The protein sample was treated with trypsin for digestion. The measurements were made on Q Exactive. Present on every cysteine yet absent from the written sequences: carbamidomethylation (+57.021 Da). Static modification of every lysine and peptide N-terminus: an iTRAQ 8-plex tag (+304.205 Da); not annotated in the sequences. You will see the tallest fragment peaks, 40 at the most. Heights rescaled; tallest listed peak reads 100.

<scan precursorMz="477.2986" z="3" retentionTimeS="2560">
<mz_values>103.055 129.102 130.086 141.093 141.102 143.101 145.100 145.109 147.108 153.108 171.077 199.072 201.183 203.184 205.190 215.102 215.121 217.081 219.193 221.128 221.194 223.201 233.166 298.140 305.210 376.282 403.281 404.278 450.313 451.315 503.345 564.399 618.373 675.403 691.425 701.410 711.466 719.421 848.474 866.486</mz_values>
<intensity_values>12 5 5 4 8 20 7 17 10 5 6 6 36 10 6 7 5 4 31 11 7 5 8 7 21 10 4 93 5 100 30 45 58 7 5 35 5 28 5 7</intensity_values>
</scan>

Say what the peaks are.
  451.315 y1 +K
  564.399 y2 +L
  711.466 y3 +F
  404.278 b1 +V
  503.345 b2 +V
  618.373 b3 +D
  719.421 b4 +T
  866.486 b5 +F
  701.410 b4-H2O
  848.474 b5-H2O
  376.282 a1
  691.425 a4
  199.072 internal DT-H2O
  215.102 internal VD
  217.081 internal DT
  305.210 tag ion

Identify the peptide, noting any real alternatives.
VVDTFLK, confident, 99%

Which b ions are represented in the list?
b1, b2, b3, b4 and b5.